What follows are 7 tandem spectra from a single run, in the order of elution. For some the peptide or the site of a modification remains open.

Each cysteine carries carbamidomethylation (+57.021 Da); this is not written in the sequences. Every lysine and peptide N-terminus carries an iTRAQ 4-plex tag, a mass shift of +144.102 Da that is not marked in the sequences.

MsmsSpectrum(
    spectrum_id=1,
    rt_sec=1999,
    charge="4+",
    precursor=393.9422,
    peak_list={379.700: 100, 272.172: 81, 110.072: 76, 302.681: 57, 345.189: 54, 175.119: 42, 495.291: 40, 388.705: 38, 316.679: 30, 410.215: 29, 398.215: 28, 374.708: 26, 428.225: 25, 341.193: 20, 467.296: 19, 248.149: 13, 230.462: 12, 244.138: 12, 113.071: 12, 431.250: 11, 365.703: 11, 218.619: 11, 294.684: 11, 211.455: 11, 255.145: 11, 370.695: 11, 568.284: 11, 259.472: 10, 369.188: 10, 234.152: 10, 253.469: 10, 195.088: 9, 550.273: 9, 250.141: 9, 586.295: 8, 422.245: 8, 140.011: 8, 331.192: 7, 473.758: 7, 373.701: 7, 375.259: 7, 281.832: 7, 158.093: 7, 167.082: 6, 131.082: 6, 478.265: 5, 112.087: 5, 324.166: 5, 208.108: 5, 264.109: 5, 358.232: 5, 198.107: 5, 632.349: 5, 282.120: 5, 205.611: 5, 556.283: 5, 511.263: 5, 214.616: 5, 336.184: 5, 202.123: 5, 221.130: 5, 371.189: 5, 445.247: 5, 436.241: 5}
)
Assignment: RGHHGSLGTSS(+79.97)PR 95%
Monoisotopic mass: 1571.7440 Da; Explained intensity: 64%
Matched peaks:
| m/z | ion |
|---|---|
| 110.07 | Imm-H |
| 112.09 | Imm-R-NH3 |
| 158.09 | y1-NH3 |
| 175.12 | y1 |
| 195.09 | int GH |
| 211.46 | b4 3+ |
| 214.62 | y4-H3PO4 2+ |
| 230.46 | b5 3+ |
| 248.15 | b3 2+ |
| 255.15 | y2-NH3 |
| 259.47 | b6 3+ |
| 264.11 | int HGS-H2O |
| 272.17 | y2 |
| 282.12 | int HGS |
| 316.68 | b4 2+ |
| 336.18 | b5-H2O 2+ |
| 341.19 | y3-H3PO4 |
| 345.19 | b5 2+ |
| 358.23 | b2 |
| 379.70 | b6-H2O 2+ |
| 388.71 | b6 2+ |
| 428.23 | y4-H3PO4 |
| 436.24 | b7-H2O 2+ |
| 445.25 | b7 2+ |
| 467.30 | a3 |
| 473.76 | b8 2+ |
| 478.27 | b3-NH3 |
| 495.29 | b3 |
| 586.30 | y6-H3PO4 |
| 632.35 | b4 |

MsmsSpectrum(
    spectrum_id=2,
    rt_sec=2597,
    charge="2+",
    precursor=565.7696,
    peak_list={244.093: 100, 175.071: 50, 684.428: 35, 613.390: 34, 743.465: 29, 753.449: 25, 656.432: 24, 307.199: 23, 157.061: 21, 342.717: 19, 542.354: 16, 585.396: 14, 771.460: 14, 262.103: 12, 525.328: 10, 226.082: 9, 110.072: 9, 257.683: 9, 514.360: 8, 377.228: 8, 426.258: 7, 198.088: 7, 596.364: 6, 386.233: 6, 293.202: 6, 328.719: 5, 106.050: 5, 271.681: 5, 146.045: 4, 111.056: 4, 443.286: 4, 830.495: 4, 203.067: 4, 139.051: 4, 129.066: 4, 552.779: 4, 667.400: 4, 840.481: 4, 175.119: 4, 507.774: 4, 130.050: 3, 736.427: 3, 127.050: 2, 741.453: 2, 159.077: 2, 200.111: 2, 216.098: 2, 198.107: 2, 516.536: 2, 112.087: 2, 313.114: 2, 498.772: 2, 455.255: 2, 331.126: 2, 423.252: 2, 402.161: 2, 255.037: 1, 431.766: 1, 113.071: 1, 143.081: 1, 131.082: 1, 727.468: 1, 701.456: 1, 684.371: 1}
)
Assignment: RAAVAASSS(+79.97)S 95%; alternatively RAAVAASSSS(+79.97) 5%
Monoisotopic mass: 1129.5251 Da; Explained intensity: 60%
Matched peaks, taking the likeliest candidate:
| m/z | ion |
|---|---|
| 106.05 | y1 |
| 112.09 | Imm-R-NH3 |
| 131.08 | int AS-CO |
| 143.08 | int AA |
| 159.08 | int AS |
| 175.07 | y2-H3PO4 |
| 255.04 | y2-H2O |
| 262.10 | y3-H3PO4 |
| 307.20 | b5 2+ |
| 342.72 | b6 2+ |
| 377.23 | b7-H2O 2+ |
| 386.23 | b7 2+ |
| 426.26 | b3-NH3 |
| 443.29 | b3 |
| 514.36 | a4 |
| 525.33 | b4-NH3 |
| 542.35 | b4 |
| 585.40 | a5 |
| 596.36 | b5-NH3 |
| 613.39 | b5 |
| 656.43 | a6 |
| 667.40 | b6-NH3 |
| 684.43 | b6 |
| 743.47 | a7 |
| 753.45 | b7-H2O |
| 771.46 | b7 |
| 840.48 | b8-H2O |

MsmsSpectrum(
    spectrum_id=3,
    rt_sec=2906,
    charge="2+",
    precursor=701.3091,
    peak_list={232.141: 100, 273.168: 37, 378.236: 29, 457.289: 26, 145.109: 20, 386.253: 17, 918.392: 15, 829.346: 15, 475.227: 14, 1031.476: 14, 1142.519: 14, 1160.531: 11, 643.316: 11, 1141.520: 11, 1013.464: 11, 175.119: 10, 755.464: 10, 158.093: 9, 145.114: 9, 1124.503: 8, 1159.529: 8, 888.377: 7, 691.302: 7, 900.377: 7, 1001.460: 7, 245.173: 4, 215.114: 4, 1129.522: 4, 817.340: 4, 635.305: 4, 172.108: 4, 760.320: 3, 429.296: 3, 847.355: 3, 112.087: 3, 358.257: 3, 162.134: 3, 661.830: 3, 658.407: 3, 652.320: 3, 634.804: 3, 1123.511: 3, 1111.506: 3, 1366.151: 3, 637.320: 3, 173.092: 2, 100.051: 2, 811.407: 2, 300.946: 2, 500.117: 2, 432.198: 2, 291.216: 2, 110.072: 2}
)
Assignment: QLASS(+79.97)SEAGDGR 70%; alternatively QLAS(+79.97)SSEAGDGR 25%
Matched peaks, taking the likeliest candidate:
| m/z | ion |
|---|---|
| 112.09 | Imm-R-NH3 |
| 145.11 | whole tag |
| 158.09 | y1-NH3 |
| 175.12 | y1 |
| 215.11 | y2-NH3 |
| 232.14 | y2 |
| 245.17 | a1 |
| 273.17 | b1 |
| 358.26 | a2 |
| 386.25 | b2 |
| 429.30 | a3 |
| 457.29 | b3 |
| 475.23 | y5 |
| 652.32 | precursor-H3PO4 2+ |
| 691.30 | y7 |
| 760.32 | y8-H3PO4 |
| 847.36 | y9-H3PO4 |
| 918.39 | y10-H3PO4 |
| 1031.48 | y11-H3PO4 |
| 1129.52 | b11-H3PO4 |

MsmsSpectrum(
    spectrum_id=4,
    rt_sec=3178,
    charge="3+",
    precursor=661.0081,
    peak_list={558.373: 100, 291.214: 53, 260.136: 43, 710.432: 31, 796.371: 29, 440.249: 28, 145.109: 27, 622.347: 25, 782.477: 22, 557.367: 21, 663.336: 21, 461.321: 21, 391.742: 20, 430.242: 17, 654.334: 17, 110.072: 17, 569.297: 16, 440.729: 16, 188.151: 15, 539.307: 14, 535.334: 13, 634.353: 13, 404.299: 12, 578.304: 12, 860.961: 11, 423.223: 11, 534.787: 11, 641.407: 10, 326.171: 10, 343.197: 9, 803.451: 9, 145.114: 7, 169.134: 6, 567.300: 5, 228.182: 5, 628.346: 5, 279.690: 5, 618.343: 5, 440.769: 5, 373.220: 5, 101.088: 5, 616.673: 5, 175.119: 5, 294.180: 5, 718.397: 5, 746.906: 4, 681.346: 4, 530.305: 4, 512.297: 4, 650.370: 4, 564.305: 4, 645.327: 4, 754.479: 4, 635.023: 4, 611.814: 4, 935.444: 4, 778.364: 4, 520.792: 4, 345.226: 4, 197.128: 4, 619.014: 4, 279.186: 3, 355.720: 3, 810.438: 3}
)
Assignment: DLGHNDKSST(+79.97)PGLK 90%; alternatively DLGHNDKSS(+79.97)TPGLK 5%
Monoisotopic mass: 1980.0043 Da; Explained intensity: 53%
Matched peaks, taking the likeliest candidate:
| m/z | ion |
|---|---|
| 110.07 | Imm-H |
| 145.11 | whole tag |
| 260.14 | b1 |
| 279.69 | y4 2+ |
| 291.21 | y1 |
| 345.23 | a2 |
| 373.22 | b2 |
| 404.30 | y2 |
| 430.24 | b3 |
| 461.32 | y3 |
| 534.79 | b7 2+ |
| 539.31 | a4 |
| 558.37 | y4 |
| 567.30 | b4 |
| 569.30 | b8-H2O 2+ |
| 578.30 | b8 2+ |
| 628.35 | precursor-H3PO4 3+ |
| 641.41 | y5-H3PO4 |
| 663.34 | b5-H2O |
| 681.35 | b5 |
| 778.36 | b6-H2O |
| 796.37 | b6 |

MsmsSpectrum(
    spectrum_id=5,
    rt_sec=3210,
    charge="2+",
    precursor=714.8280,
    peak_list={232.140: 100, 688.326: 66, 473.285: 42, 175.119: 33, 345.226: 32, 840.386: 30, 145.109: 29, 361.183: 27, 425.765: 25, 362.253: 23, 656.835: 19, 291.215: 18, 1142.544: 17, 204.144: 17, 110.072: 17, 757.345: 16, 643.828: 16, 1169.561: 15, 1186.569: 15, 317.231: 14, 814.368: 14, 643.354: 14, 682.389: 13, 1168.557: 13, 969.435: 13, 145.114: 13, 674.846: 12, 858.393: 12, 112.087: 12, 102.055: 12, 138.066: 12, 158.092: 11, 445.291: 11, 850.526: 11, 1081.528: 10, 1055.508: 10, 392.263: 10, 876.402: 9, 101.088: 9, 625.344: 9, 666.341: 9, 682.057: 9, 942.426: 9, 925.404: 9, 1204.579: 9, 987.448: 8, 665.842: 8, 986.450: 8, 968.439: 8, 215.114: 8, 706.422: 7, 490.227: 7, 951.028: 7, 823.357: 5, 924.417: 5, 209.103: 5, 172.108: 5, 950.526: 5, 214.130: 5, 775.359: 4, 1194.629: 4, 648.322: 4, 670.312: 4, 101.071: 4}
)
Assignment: SIQTS(+79.97)PTEEGR 90%; alternatively SIQT(+79.97)SPTEEGR 5%
Monoisotopic mass: 1427.6415 Da; Explained intensity: 53%
Matched peaks, taking the likeliest candidate:
| m/z | ion |
|---|---|
| 101.07 | Imm-Q |
| 102.06 | Imm-E |
| 112.09 | Imm-R-NH3 |
| 145.11 | whole tag |
| 158.09 | y1-NH3 |
| 175.12 | y1 |
| 204.14 | a1 |
| 214.13 | y2-H2O |
| 215.11 | y2-NH3 |
| 232.14 | b1 |
| 317.23 | a2 |
| 345.23 | b2 |
| 361.18 | y3 |
| 445.29 | a3 |
| 473.29 | b3 |
| 490.23 | y4 |
| 643.35 | b5-H3PO4 |
| 665.84 | precursor-H3PO4 2+ |
| 666.34 | precursor-H3PO4 2+ isotope |
| 670.31 | y6-H2O |
| 688.33 | y6 |
| 757.35 | y7-H3PO4 |
| 858.39 | y8-H3PO4 |
| 986.45 | y9-H3PO4 |
| 987.45 | y9-H3PO4 isotope |

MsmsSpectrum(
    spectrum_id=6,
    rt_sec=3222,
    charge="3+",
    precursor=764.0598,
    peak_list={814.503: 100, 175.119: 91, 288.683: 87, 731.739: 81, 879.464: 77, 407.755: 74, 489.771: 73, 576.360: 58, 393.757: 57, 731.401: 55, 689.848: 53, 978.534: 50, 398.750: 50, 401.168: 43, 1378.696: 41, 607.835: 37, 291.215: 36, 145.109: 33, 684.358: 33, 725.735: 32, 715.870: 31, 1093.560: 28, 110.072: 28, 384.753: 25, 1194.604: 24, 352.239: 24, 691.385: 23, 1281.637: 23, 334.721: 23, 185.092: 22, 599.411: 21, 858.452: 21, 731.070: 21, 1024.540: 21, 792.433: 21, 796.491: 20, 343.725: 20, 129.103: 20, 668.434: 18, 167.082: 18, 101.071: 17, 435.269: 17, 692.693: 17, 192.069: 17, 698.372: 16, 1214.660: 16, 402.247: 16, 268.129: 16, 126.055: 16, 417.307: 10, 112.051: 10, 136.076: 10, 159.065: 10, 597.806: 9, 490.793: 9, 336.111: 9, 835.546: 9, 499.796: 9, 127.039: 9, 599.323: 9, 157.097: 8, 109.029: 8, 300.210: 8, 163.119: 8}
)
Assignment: KLS(+79.97)SQPSTDVSTDKER 90%; alternatively KLSS(+79.97)QPSTDVSTDKER 10%
Monoisotopic mass: 2289.1579 Da; Explained intensity: 66%
Matched peaks, taking the likeliest candidate:
| m/z | ion |
|---|---|
| 101.07 | Imm-Q |
| 145.11 | whole tag |
| 157.10 | int PS-CO |
| 167.08 | int PS-H2O |
| 175.12 | y1 |
| 185.09 | int PS |
| 288.68 | y3 2+ |
| 300.21 | b3-H3PO4 2+ |
| 343.73 | b4-H3PO4 2+ |
| 401.17 | int PSTD |
| 402.25 | int KE |
| 407.76 | b5-H3PO4 2+ |
| 417.31 | b1 |
| 489.77 | y7 2+ |
| 499.80 | b7-H3PO4 2+ |
| 576.36 | y3 |
| 597.81 | y9 2+ |
| 599.41 | b3-H3PO4 |
| 607.84 | b9-H3PO4 2+ |
| 689.85 | y11 2+ |
| 691.39 | y4 |
| 731.40 | precursor-H3PO4 3+ |
| 731.74 | precursor-H3PO4 3+ isotope |
| 792.43 | y5 |
| 814.50 | b5-H3PO4 |
| 879.46 | y6 |
| 978.53 | y7 |
| 1093.56 | y8 |
| 1194.60 | y9 |
| 1214.66 | b9-H3PO4 |
| 1281.64 | y10 |
| 1378.70 | y11 |

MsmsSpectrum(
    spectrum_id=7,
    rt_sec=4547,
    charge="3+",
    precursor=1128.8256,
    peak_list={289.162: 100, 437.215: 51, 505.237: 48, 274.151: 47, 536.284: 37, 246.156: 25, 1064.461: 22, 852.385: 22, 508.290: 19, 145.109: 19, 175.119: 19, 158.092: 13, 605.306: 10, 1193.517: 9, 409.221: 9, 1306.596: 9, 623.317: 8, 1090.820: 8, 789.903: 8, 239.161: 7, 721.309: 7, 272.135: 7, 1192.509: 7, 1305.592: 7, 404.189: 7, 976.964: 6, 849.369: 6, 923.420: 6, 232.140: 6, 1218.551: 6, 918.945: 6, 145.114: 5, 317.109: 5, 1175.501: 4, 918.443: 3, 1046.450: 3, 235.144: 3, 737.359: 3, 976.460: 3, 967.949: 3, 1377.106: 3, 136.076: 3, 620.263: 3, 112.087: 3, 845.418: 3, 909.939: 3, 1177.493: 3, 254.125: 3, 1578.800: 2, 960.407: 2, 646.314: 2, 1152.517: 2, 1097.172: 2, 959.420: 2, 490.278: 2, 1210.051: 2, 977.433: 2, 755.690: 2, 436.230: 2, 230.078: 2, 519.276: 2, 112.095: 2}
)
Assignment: EYVSNDATQS(+79.97)DDEEKLQSQQTDTDGGR 75%; alternatively EYVSNDAT(+79.97)QSDDEEKLQSQQTDTDGGR 25%
Matched peaks, taking the likeliest candidate:
| m/z | ion |
|---|---|
| 112.09 | Imm-R-NH3 |
| 136.08 | Imm-Y |
| 145.11 | whole tag |
| 158.09 | y1-NH3 |
| 175.12 | y1 |
| 230.08 | int ND |
| 232.14 | y2 |
| 246.16 | a1 |
| 272.14 | y3-NH3 |
| 274.15 | b1 |
| 289.16 | y3 |
| 317.11 | int SND |
| 404.19 | y4 |
| 409.22 | a2 |
| 437.22 | b2 |
| 505.24 | y5 |
| 508.29 | a3 |
| 536.28 | b3 |
| 605.31 | b4-H2O |
| 620.26 | y6 |
| 623.32 | b4 |
| 646.31 | int DEEK |
| 721.31 | y7 |
| 737.36 | b5 |
| 845.42 | y14-NH3 2+ |
| 849.37 | y8 |
| 852.39 | b6 |
| 909.94 | y15-NH3 2+ |
| 918.44 | y15 2+ |
| 918.95 | y15 2+ isotope |
| 923.42 | b7 |
| 959.42 | y9-H2O |
| 960.41 | y9-NH3 |
| 977.43 | y9 |
| 1046.45 | y10-H2O |
| 1064.46 | y10 |
| 1152.52 | b9 |
| 1175.50 | y11-NH3 |
| 1192.51 | y11 |
| 1193.52 | y11 isotope |
| 1305.59 | y12 |
| 1306.60 | y12 isotope |

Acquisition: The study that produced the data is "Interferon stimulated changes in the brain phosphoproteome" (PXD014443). Sample: Mus musculus. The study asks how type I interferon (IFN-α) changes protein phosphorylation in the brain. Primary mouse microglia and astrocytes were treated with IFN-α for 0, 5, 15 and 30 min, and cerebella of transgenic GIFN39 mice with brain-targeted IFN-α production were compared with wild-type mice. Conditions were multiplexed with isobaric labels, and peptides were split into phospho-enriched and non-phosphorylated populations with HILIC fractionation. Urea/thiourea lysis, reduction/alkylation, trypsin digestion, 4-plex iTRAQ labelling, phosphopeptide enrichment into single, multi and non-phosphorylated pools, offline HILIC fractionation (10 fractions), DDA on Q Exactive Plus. Recorded for this sample: material: primary astrocytes; extract: singly phosphorylated peptides; fraction: 2. Digestion was done with trypsin.